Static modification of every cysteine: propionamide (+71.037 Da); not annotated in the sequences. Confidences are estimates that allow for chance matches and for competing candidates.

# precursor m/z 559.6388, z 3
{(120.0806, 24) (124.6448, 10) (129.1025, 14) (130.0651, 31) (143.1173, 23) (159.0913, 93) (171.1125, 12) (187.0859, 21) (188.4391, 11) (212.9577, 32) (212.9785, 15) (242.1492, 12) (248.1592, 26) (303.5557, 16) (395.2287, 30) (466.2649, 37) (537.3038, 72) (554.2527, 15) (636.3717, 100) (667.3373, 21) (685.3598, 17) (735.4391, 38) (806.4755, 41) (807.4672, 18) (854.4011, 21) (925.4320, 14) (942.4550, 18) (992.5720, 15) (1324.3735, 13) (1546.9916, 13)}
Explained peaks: 248.1592 is y2 | 395.2287 is y3 | 466.2649 is y4 | 537.3038 is y5 | 636.3717 is y6 | 735.4391 is y7 | 806.4755 is y8 | 685.3598 is b7 | 129.1025 is y1-H2O | 554.2527 is b6-H2O | 667.3373 is b7-H2O | 854.4011 is b8-NH3 | 925.4320 is b9-NH3 | 143.1173 is internal-AV-CO | 171.1125 is internal-AV | 242.1492 is internal-VAA | 120.0806 is imm(F) | 159.0913 is imm(W)
Candidate peptides: {"AGTNEVLWAVVAAFTK": "firm"}
PTMs: none | Molecular formula: C78H121N19O22 | Precursor error: +0.7 ppm | Explained intensity: 74% | Organism: Bos taurus | Residues whose order the peaks leave open: A1-L7, T15-K16

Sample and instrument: Organism: Bos taurus. Recorded for this sample: strain: German Holstein; material: kidney cortex and medulla; medium: total mixed ration, 15% crude protein. Digested with trypsin. MS instrument: Q Exactive HF.